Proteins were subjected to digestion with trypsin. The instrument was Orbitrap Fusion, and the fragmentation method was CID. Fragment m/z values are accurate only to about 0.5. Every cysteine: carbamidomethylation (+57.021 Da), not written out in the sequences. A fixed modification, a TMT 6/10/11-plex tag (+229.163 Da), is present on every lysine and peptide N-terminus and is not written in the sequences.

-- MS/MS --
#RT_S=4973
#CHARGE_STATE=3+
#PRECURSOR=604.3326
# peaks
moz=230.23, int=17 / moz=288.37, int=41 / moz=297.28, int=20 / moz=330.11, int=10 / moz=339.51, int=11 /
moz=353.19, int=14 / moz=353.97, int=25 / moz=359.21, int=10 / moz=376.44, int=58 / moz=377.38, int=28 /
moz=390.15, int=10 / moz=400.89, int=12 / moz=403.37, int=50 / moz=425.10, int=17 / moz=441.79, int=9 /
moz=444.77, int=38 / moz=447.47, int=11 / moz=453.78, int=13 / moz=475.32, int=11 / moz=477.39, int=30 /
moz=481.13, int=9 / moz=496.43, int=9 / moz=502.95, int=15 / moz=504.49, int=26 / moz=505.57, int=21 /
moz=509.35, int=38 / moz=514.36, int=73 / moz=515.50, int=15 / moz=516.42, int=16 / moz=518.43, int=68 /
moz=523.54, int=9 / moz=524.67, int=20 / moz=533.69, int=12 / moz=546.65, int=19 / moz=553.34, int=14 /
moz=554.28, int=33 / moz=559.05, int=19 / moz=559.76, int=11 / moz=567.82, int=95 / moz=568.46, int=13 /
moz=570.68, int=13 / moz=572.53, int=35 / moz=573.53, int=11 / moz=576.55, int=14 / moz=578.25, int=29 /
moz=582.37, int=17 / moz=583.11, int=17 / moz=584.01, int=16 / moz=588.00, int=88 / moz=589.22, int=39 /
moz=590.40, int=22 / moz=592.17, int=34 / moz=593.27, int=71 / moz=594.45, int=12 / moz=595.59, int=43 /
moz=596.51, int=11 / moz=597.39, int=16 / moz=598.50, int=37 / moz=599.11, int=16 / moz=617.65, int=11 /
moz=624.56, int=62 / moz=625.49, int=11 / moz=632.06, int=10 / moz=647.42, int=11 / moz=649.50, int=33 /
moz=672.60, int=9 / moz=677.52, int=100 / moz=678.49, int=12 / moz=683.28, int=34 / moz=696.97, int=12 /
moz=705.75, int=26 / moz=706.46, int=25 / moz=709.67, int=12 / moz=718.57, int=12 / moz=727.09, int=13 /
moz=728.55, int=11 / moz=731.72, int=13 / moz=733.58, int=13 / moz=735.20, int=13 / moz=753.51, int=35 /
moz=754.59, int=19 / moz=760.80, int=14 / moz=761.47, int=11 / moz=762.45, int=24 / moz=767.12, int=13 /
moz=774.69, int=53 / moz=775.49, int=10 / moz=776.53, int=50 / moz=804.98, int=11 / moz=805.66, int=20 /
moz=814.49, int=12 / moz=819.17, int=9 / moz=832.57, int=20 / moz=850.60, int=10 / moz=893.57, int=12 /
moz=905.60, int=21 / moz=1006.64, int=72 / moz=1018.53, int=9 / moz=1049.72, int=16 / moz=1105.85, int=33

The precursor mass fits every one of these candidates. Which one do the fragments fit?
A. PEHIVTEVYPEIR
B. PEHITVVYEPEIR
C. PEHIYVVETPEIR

A
Matched b and y ions: 21 for A, 16 for B and 13 for C.

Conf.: confident, 99%
Identified fragments: 288.37 is y2; 514.36 is y4; 677.52 is y5; 776.53 is y6; 905.60 is y7; 1006.64 is y8; 1105.85 is y9; 553.34 is y9^2; 593.27 is b3; 706.46 is b4; 353.97 is b4^2; 805.66 is b5; 403.37 is b5^2; 518.43 is b7^2; 567.82 is b8^2; 649.50 is b9^2; 762.45 is b11^2; 819.17 is b12^2; 598.50 is p-H2O^3; 515.50 is y4 13C; 594.45 is b3 13C